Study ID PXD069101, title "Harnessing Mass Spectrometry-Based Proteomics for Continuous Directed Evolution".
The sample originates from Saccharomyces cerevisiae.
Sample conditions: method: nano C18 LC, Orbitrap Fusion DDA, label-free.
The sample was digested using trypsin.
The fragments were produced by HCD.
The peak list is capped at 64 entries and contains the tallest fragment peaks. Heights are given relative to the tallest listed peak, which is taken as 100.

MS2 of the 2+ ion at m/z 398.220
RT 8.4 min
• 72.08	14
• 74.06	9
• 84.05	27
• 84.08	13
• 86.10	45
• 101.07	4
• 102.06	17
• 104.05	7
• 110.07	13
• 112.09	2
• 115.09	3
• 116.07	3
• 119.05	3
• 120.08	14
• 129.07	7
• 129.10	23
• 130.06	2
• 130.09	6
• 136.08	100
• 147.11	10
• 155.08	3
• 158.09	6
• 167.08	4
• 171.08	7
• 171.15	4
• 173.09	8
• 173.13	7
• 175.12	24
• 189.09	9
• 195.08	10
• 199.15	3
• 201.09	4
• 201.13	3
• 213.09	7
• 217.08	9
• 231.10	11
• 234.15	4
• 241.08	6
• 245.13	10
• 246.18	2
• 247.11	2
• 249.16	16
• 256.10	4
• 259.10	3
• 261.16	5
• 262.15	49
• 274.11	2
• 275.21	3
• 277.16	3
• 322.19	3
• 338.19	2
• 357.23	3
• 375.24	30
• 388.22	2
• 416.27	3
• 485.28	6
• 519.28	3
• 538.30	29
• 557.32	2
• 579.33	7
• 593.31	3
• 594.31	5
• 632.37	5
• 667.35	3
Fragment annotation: 72.08: immonium V; 84.08: immonium K-17; 86.10: immonium L/I; 129.10: y1-18; 130.09: y1-17; 136.08: immonium Y; 147.11: y1; 246.18: y2; 249.16: a2; 256.10: internal-DSA-18; 274.11: internal-DSA; 277.16: b2; 519.28: y5; 632.37: y6
Best match: YIDSAVK (0.95)
PTMs: none
Calculated monoisotopic mass: 794.4174 Da
Intensity explained: 38%
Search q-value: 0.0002
Organism: Saccharomyces cerevisiae